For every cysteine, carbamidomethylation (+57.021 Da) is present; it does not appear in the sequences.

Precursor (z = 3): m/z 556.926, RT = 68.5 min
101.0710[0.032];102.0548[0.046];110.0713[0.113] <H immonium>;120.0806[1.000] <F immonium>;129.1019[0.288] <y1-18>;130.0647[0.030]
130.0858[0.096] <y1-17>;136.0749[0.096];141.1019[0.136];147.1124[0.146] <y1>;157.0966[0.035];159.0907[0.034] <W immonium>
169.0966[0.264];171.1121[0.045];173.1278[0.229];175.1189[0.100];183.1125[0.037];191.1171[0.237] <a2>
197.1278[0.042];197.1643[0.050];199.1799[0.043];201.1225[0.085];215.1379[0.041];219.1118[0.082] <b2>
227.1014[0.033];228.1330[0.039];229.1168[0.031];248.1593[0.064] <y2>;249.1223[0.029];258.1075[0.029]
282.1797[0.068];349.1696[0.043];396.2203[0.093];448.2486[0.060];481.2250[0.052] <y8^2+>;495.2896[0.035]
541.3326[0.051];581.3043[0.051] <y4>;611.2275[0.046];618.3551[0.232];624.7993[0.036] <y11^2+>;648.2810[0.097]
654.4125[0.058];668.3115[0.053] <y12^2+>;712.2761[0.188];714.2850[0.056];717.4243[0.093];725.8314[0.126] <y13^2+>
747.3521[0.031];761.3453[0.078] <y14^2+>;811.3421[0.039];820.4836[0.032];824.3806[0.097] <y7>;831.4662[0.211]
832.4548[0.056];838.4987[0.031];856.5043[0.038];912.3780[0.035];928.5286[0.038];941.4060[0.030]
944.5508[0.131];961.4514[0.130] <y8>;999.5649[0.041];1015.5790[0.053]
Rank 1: FADSSTVHGADWFTK
Estimated probability: 0.99
Lower-ranked matches: nothing close
Modified residues: none; Elemental formula: C76H105N19O24; Monoisotopic mass: 1667.7580 Da; Explained intensity: 44%; Backbone bonds with an ion: 9 of 14; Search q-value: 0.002; From protein: COP1-interacting protein 7 (AXG93_3544s1010, A0A176VPS5); Location: 115-129; Species: Marchantia polymorpha

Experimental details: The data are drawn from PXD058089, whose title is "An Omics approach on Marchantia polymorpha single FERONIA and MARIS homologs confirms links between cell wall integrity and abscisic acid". The analysed material came from Marchantia polymorpha. Recorded for this sample: run type: fraction series; material: thallus with rhizoids; pooled conditions: Tak-1, Tak-2, Mpfer-1, Mpmri-1; extract: strong cation exchange fractionation; fraction: SCX fraction 8. The digesting enzyme was trypsin. Acquisition details: instrument Q Exactive Plus, fragmentation HCD.